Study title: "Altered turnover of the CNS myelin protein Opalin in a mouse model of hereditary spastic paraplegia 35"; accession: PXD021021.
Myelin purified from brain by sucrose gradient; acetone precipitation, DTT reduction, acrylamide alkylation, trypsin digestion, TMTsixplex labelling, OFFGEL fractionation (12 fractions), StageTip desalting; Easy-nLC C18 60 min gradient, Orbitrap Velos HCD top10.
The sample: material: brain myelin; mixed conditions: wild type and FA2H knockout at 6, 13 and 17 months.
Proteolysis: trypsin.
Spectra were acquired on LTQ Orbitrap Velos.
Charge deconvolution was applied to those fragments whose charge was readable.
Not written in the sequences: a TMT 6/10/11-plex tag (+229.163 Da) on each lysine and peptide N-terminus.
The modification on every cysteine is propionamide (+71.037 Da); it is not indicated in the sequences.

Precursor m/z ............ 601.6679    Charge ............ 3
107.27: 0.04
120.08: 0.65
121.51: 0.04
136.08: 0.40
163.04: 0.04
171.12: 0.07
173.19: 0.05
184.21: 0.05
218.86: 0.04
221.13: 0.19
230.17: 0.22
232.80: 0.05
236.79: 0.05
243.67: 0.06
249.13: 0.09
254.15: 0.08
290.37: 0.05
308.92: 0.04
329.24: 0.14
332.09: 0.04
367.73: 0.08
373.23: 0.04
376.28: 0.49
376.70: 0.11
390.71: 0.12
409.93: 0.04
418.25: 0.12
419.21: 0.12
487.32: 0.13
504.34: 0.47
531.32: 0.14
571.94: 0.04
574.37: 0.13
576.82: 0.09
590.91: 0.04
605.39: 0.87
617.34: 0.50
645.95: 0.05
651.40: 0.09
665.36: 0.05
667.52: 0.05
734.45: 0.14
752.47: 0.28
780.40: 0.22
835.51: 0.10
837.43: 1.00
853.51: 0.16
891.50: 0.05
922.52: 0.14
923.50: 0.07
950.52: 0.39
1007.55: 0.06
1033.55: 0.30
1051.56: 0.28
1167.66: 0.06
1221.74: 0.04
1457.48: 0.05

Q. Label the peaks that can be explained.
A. 837.43 b5+, 605.39 y3+, 120.08 imm F, 617.34 b3+, 376.28 y1+, 504.34 y2+, 136.08 imm Y, 950.52 b6+, 1033.55 b7-H2O+, 752.47 y4+, 1051.56 b7+, 780.40 b4+, 230.17 cleaved tag, 221.13 internal-TF-CO, 853.51 y5+, 734.45 y4-H2O+, 329.24 b1+, 487.32 y2-NH3+, 418.25 y5-H2O++, 835.51 y5-H2O+, 249.13 internal-TF, 367.73 y4-H2O++

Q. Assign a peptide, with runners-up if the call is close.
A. VCNYGLTFTQK
ID confidence: almost certain, 99%

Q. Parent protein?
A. Non-selective voltage-gated ion channel VDAC3 (Vdac3, Q60931), residues 64 to 74.

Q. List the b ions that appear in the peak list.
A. b1, b3, b4, b5, b6 and b7.